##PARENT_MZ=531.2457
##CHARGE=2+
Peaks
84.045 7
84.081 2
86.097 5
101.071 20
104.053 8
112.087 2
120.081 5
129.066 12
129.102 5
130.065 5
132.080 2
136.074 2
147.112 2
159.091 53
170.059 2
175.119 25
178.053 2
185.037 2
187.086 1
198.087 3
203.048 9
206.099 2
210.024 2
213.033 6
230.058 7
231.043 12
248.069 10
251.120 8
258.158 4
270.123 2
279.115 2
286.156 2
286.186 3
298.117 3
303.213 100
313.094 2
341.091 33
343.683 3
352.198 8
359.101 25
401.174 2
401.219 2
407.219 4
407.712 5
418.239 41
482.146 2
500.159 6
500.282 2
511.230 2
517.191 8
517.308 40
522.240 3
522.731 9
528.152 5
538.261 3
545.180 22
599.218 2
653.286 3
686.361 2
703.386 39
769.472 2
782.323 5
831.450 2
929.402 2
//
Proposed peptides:
1) C[Pyro-carbamidomethyl]SQWVDKR	75%
Peak identities: {"84.05": "immonium Q-NH3", "84.08": "immonium K-NH3", "101.07": "immonium Q", "112.09": "immonium R-NH3", "159.09": "immonium W", "175.12": "y1", "203.05": "a2", "213.03": "b2-H2O", "231.04": "b2", "258.16": "int WV-CO", "286.16": "int WV", "286.19": "y2-NH3", "303.21": "y2", "341.09": "b3-H2O", "343.68": "y5-NH3++", "352.20": "y5++", "359.10": "b3", "407.22": "y6-H2O++", "407.71": "y6-NH3++", "418.24": "y3", "500.28": "y4-NH3", "517.31": "y4", "522.24": "precursor-H2O++", "522.73": "precursor-NH3++", "528.15": "b4-NH3", "545.18": "b4", "686.36": "y5-NH3", "703.39": "y5", "831.45": "y6"}

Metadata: Derived from Arabidopsis thaliana. Proteins were subjected to digestion with trypsin.